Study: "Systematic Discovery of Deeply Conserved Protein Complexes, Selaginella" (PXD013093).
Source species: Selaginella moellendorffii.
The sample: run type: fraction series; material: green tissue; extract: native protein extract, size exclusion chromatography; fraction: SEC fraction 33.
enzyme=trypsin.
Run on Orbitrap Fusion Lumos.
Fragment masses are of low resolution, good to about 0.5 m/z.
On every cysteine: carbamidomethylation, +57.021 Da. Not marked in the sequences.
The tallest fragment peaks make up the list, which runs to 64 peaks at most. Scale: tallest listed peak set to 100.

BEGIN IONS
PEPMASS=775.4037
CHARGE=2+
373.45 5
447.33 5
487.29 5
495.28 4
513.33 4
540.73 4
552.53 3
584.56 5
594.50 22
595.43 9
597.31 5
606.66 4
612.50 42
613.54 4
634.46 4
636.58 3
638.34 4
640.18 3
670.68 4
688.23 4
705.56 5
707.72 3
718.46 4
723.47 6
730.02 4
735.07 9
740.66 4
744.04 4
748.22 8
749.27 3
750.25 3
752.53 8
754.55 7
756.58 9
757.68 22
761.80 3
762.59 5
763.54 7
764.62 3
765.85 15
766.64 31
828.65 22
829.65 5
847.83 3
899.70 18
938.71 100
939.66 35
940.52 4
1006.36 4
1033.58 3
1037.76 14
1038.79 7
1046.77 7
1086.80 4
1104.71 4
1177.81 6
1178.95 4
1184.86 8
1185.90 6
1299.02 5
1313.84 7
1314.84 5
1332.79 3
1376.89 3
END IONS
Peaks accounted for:
mz,ion
373.45,y3 +PEK
938.71,y9
1037.76,y10 +V
1184.86,y11 +F
513.33,b4
612.50,b5 +V
1177.81,b11
594.50,b5-H2O
613.54,b5 isotope
939.66,y9 isotope
1038.79,y10 isotope
1178.95,b11 isotope
1185.90,y11 isotope
Match: N[Deamidated]HLFVPGPTNVPEK [tentative, 40%]